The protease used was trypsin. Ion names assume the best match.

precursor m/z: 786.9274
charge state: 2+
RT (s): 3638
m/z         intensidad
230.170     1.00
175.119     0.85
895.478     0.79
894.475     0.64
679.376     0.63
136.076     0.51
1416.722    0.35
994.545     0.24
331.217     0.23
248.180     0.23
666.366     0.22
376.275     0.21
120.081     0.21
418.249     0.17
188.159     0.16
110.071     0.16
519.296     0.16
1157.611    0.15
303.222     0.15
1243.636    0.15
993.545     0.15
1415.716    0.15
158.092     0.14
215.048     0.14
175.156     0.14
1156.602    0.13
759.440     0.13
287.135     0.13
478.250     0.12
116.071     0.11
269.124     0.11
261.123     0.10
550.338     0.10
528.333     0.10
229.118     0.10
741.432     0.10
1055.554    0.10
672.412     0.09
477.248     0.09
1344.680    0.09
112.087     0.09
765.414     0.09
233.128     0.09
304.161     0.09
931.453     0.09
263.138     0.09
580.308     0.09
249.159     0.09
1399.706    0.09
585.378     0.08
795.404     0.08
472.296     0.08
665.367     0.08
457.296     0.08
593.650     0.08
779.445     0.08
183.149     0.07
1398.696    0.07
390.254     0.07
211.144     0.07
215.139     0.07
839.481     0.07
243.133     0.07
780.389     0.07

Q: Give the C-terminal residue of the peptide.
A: Arginine, written R.

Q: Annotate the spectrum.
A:
175.119  y1
304.161  y2
580.308  y4
679.376  y5
331.217  b1
418.249  b2
519.296  b3
666.366  b4
779.445  b5
894.475  b6
993.545  b7
1156.602  b8
158.092  y1-NH3
287.135  y2-NH3
303.222  a1
390.254  a2
215.139  internal-IE-CO
229.118  internal-LD
243.133  internal-IE
263.138  internal-VY
112.087  immonium R-NH3
120.081  immonium F
136.076  immonium Y
230.170  tag ion
1157.611  b8 M+1

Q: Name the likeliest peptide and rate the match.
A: [TMT6plex]-TSTFLDVYIER [0.99]

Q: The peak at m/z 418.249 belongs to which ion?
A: It is b2 at m/z 418.249: the first 2 residues (TS), charge 1+.

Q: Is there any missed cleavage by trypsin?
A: No missed cleavages.